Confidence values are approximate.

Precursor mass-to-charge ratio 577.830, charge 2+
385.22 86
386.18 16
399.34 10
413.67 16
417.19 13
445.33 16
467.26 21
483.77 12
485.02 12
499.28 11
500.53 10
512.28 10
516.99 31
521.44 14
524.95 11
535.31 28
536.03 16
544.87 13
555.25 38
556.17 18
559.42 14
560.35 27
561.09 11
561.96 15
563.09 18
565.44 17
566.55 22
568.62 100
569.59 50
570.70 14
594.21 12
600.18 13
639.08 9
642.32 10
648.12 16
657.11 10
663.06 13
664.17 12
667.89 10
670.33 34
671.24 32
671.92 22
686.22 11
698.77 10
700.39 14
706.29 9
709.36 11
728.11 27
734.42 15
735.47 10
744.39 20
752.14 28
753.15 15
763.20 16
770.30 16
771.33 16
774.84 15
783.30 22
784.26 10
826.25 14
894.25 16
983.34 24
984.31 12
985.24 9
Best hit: LGGGSLDGLPLR 0.99
Modified residues: none; Chemical formula: C50H87N15O16; Share of listed intensity explained: 29%; Bonds covered: 4 of 11; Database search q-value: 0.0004; Precursor neutral mass: 1153.645 Da
Labelled peaks:
385.22	y3+
386.18	y3+ isotope
555.25	y5+
556.17	y5+ isotope
568.62	parent-H2O++
600.18	b7+
670.33	y6+
770.30	b9+
783.30	y7+
784.26	y7+ isotope

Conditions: The protein sample was treated with trypsin for digestion. For these spectra the fragmentation method was CID. Fragment tolerance: 0.5 m/z.